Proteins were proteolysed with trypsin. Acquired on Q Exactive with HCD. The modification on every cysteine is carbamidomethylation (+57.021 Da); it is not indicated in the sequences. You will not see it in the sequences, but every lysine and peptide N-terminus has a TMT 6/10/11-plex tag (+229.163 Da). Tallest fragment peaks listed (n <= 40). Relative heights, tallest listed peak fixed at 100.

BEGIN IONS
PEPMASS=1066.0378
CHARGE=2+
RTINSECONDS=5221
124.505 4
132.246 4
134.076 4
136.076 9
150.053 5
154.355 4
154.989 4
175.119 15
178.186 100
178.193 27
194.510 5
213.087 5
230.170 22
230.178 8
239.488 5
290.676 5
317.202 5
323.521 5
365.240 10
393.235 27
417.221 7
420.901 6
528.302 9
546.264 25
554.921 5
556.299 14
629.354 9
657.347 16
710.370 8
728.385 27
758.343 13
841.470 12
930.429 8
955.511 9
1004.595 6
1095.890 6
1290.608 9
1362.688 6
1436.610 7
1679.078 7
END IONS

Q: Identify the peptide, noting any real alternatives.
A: YYTAINFVATPDEQNR
Probability correct: 0.99

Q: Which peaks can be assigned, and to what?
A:
175.119  y1 +R
417.221  y3 +QN
546.264  y4 +E
758.343  y6 +PD
930.429  y8 +AT
1290.608  y11 +NFV
393.235  b1 +Y
556.299  b2 +Y
657.347  b3 +T
728.385  b4 +A
841.470  b5 +I
955.511  b6 +N
710.370  b4-H2O
365.240  a1
528.302  a2
629.354  a3
213.087  int. PD
136.076  imm Y
230.170  cleaved tag

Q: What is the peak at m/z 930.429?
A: m/z 930.429 is labelled y8, which refers to the last 8 residues (ATPDEQNR), charge 1+.

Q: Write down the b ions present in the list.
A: b1, b2, b3, b4, b5 and b6.